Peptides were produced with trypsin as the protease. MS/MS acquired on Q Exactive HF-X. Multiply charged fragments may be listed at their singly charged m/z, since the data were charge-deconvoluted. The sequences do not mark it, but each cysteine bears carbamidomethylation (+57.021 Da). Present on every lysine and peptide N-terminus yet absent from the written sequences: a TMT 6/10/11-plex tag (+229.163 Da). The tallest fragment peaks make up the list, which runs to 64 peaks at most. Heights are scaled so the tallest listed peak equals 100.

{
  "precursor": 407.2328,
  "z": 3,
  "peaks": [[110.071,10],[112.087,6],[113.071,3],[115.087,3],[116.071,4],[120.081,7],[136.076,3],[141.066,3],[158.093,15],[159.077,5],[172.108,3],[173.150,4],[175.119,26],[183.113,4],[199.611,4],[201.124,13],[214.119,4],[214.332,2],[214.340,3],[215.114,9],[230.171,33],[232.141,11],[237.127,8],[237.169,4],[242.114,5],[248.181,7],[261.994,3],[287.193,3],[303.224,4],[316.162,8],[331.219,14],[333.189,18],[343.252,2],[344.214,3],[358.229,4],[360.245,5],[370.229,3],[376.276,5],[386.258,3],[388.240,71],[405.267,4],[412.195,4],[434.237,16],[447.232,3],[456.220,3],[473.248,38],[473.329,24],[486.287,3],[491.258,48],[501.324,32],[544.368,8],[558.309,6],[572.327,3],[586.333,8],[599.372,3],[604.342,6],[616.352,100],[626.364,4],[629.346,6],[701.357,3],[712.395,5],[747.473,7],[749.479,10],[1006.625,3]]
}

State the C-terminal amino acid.
Arginine [R].

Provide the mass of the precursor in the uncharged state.
It comes to 1218.677 Da, via (m/z − 1.00728) × 3.

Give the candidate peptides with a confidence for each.
TGIDLGTTGR, confident

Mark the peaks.
y_1 = 175.119, y_2 = 232.141, y_3 = 333.189, y_4 = 434.237, y_5 = 491.258, y_6 = 604.342, b_1 = 331.219, b_2 = 388.240, b_3 = 501.324, b_4 = 616.352, y_1-NH3 = 158.093, y_2-NH3 = 215.114, y_3-NH3 = 316.162, y_5-H2O = 473.248, y_5-H2O²⁺ = 237.127, y_6-H2O = 586.333, y_7-H2O = 701.357, b_2-H2O = 370.229, a_1 = 303.224, a_2 = 360.245, a_3 = 473.329, internal-GT-H2O = 141.066, internal-GT = 159.077, imm R-NH3 = 112.087, cleaved tag = 230.171

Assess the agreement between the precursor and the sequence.
Taking 407.2330 as the calculated m/z, the error equals -0.4 ppm.

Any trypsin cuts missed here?
Count: 0.

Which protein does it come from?
RNA-binding protein 39 (RBM39, Q14498), residues 347 to 356.